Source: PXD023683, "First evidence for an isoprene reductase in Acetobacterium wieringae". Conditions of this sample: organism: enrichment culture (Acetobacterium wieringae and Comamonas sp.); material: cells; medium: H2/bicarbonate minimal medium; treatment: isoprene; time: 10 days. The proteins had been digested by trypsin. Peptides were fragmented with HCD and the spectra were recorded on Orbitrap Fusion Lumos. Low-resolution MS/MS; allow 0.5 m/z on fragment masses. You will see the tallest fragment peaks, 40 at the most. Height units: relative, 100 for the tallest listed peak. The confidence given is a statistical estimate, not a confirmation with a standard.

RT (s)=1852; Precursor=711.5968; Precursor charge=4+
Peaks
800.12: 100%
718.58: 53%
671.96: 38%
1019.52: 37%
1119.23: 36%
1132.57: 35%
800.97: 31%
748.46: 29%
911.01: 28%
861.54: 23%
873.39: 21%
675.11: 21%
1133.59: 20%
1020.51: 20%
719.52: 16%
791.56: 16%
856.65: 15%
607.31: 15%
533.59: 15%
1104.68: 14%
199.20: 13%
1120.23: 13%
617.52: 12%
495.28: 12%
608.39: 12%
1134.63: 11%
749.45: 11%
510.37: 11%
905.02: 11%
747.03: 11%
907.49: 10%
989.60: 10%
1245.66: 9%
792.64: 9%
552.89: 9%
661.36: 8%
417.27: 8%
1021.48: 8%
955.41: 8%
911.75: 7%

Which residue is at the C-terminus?
Arginine (R)

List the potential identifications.
LLNEHPEADLIYSDEDKLSEDNKR
Assignment confidence: 99%

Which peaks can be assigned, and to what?
y3 417.27
y5 661.36
y6 748.46
y7 861.54
y8 989.60
y8(2+) 495.28
y9 1104.68
y9(2+) 552.89
y10(2+) 617.52
y11(2+) 675.11
y12(2+) 718.58
y13(2+) 800.12
y13(3+) 533.59
y14(2+) 856.65
y19(2+) 1119.23
y22(3+) 873.39
y23(3+) 911.01
b5 607.31
b9 1019.52
b9(2+) 510.37
b10 1132.57
b11 1245.66
a2 199.20
y6 M+1 749.45
b9 M+1 1020.51
b10 M+1 1133.59

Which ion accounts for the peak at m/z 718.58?
It is y12(2+) at m/z 718.58: the last 12 residues (SDEDKLSEDNKR), charge 2+.

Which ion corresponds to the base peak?
The annotation at m/z 800.12 is y13(2+), which stands for the last 13 residues (YSDEDKLSEDNKR), charge 2+.